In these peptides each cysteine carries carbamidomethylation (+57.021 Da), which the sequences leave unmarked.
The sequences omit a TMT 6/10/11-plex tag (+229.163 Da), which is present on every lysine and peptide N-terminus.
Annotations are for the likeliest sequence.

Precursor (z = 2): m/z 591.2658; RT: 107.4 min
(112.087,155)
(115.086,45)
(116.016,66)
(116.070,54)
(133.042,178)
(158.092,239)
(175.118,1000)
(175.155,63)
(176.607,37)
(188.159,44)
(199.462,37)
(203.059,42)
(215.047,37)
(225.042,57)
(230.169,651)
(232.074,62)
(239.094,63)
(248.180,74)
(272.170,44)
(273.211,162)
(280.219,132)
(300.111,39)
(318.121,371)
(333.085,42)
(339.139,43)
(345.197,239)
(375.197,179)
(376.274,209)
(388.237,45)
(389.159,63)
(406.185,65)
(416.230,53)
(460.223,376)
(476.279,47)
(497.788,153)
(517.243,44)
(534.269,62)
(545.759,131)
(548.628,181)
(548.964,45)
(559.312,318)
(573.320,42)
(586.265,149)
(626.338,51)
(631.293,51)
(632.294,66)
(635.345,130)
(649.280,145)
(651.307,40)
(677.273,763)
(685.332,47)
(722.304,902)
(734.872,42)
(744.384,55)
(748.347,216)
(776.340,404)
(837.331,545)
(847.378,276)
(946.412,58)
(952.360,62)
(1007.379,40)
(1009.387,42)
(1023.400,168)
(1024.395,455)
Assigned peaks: y1 (175.118) | y3 (406.185) | y6 (722.304) | y7 (837.331) | b1 (345.197) | b2 (460.223) | b3 (517.243) | b4 (677.273) | b5 (776.340) | b6 (847.378) | y1-NH3 (158.092) | y2-NH3 (318.121) | y3-NH3 (389.159) | a4 (649.280) | a5 (748.347) | int(AC) (232.074) | int(DGC) (333.085) | immonium R-NH3 (112.087) | immonium C(cam) (133.042) | intact tag (230.169)
Peptide matches:
1. DDGCVACR (confidence 99%)
Formula: C42[13C]4H77N14[15N]O17S2
Monoisotopic mass: 1180.5168 Da
Mass error: +0.2 ppm
Matched intensity: 63%
Cleavages seen: 7 of 7
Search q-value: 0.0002
Organism: Chlamydomonas reinhardtii
Observed mass: 1180.517 Da

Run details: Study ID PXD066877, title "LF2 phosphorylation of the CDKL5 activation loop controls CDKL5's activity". Sample source (organism): Chlamydomonas reinhardtii. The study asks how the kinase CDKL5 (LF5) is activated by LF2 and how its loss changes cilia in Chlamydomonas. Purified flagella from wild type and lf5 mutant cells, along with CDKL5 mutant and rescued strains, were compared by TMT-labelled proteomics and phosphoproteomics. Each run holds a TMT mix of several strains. The proteins were cleaved with trypsin. The spectra were recorded with HCD fragmentation.